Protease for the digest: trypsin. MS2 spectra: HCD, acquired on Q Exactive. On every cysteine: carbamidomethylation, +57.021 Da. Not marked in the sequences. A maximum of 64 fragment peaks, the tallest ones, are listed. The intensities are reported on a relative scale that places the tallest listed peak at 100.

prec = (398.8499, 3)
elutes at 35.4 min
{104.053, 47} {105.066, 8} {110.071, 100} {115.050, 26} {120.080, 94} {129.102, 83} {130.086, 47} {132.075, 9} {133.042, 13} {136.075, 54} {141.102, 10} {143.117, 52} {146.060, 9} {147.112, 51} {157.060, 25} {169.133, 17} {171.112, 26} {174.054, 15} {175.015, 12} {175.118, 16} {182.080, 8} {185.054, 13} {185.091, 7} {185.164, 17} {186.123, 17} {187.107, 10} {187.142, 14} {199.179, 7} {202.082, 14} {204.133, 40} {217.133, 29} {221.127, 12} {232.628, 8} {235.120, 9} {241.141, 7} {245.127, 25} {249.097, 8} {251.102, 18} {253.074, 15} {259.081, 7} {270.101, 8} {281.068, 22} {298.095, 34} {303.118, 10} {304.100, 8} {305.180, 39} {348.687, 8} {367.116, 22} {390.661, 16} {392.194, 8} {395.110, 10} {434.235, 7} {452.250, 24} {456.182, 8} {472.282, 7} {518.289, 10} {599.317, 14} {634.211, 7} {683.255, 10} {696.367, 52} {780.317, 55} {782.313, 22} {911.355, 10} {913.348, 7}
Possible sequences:
  SNCHPFFTGK [very high]
Calculated monoisotopic mass: 1193.5288 Da; Bonds covered: 7 of 9; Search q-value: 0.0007; Neutral mass: 1193.528 Da
Marked peaks:
imm H 110.071
imm F 120.080
y1-H2O 129.102
y6 696.367
y1 147.112
y1-NH3 130.086
y2 204.133
y3 305.180
y4 452.250
y2-H2O 186.123
y5 599.317
b2 202.082
imm C(cam) 133.042
b2-NH3 185.054
y2-NH3 187.107
internal PFF 392.194
y6^2 348.687
y4-H2O 434.235